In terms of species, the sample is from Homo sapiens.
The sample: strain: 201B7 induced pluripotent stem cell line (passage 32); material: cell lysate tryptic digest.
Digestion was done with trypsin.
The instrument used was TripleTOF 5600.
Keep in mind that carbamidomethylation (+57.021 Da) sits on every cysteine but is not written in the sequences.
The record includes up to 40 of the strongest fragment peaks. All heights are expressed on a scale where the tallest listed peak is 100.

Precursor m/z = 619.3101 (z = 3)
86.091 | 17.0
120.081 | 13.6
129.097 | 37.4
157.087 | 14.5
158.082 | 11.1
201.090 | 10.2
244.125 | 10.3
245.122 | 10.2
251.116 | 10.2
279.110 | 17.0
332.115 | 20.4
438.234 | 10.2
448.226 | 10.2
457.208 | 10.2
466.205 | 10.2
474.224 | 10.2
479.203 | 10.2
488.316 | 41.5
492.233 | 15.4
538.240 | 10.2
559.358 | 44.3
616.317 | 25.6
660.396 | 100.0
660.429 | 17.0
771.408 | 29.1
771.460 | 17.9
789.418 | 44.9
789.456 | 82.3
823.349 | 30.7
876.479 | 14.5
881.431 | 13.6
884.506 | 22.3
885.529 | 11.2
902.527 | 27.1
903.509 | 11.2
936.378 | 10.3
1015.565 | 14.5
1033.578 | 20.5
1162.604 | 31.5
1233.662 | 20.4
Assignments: 120.08 (F immonium), 244.13 (b3), 488.32 (y4), 559.36 (y5), 660.40 (y6), 789.46 (y7), 884.51 (y8-H2O), 902.53 (y8), 936.38 (b9-H2O), 1015.57 (y9-H2O), 1033.58 (y9), 1162.60 (y10), 1233.66 (y11)
Leading candidate: GVSTFMAEMLETASILR
Confidence: very high
Modified residues: none; Formula: C80H134N20O26S2; Calculated mass: 1854.9220 Da; Mass error: -7.3 ppm; Matched intensity: 49%; Protein: DNA mismatch repair protein Msh2 (MSH2, P43246); Location: 721-737; Protein's organism: Homo sapiens; Order taken from the database: G1-S3, T4-M6, S14-R17